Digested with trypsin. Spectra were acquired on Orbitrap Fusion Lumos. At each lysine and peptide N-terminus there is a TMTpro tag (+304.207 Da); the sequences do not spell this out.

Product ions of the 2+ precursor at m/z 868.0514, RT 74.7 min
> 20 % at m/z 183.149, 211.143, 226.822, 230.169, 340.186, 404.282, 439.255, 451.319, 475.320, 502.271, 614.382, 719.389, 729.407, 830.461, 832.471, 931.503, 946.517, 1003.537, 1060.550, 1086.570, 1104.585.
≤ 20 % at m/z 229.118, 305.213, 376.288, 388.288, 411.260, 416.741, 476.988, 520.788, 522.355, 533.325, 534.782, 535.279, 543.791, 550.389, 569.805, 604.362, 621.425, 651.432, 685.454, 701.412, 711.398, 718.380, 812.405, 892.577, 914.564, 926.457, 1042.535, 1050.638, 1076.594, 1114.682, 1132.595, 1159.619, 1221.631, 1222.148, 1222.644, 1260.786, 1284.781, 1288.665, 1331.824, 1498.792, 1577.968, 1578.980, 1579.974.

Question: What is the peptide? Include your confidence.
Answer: VAPISAASIVAK
Estimated confidence: near certain, 99%
Other candidates: -

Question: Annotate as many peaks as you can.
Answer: 451.319 = y1, 522.355 = y2, 621.425 = y3, 892.577 = y6, 1050.638 = y8, 1260.786 = y10, 1331.824 = y11, 404.282 = b1, 475.320 = b2, 685.454 = b4, 914.564 = b7, 1114.682 = b9, 1284.781 = b11, 376.288 = a1, 305.213 = cleaved tag

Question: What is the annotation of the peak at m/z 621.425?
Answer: m/z 621.425 = y3; the last 3 residues (VAK), charge 1+.

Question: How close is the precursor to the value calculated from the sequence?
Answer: The m/z calculates to 868.0523, so the error is -1.0 ppm.